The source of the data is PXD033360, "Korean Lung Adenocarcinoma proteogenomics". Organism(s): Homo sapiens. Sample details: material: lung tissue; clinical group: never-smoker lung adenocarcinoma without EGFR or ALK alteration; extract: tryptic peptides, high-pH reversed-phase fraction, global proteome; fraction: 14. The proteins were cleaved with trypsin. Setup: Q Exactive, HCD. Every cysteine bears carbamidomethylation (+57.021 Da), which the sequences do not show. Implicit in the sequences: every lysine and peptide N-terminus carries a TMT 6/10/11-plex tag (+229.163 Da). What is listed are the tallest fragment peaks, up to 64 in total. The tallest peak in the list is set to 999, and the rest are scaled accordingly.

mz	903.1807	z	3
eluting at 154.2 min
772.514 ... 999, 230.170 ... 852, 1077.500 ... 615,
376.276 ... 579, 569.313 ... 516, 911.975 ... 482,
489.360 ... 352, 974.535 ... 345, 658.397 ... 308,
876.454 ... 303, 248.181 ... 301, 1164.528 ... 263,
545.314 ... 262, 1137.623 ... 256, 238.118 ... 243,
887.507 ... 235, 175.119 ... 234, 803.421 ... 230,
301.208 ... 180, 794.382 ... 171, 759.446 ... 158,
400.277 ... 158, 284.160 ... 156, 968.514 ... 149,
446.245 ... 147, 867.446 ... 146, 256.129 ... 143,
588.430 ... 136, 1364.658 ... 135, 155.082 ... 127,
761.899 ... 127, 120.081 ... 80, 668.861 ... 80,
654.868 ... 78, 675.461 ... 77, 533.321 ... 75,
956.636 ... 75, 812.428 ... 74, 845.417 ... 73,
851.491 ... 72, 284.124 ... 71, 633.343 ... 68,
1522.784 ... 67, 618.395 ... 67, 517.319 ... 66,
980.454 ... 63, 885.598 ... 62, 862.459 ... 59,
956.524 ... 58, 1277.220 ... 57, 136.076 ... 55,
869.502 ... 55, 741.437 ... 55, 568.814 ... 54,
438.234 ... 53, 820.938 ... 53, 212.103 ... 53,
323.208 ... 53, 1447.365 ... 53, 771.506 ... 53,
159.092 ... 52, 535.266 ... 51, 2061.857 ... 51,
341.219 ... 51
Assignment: AVGPSRAPGDQAWTQALPSVIK
Conf.: 99%
Mods: only the fixed ones
Calculated monoisotopic mass: 2706.5223 Da
Error: -0.7 ppm
Bond coverage: 14 of 21
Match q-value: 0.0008
Source protein: D-glutamate cyclase, mitochondrial (DGLUCY, Q7Z3D6)
Protein positions: 546-567
Species: Homo sapiens
Marked peaks: 376.276 (y1), 489.360 (y2), 588.430 (y3), 675.461 (y4), 772.514 (y5), 885.598 (y6), 956.636 (y7), 301.208 (b1), 400.277 (b2), 1137.623 (b10), 569.313 (b10^2), 633.343 (b11^2), 668.861 (b12^2), 761.899 (b13^2), 812.428 (b14^2), 876.454 (b15^2), 911.975 (b16^2), 968.514 (b17^2), 851.491 (b7-17), 803.421 (b14-18^2), 867.446 (b15-18^2), 155.082 (internal-GP), 284.160 (internal-PSV), 159.092 (Imm-W), 230.170 (intact tag)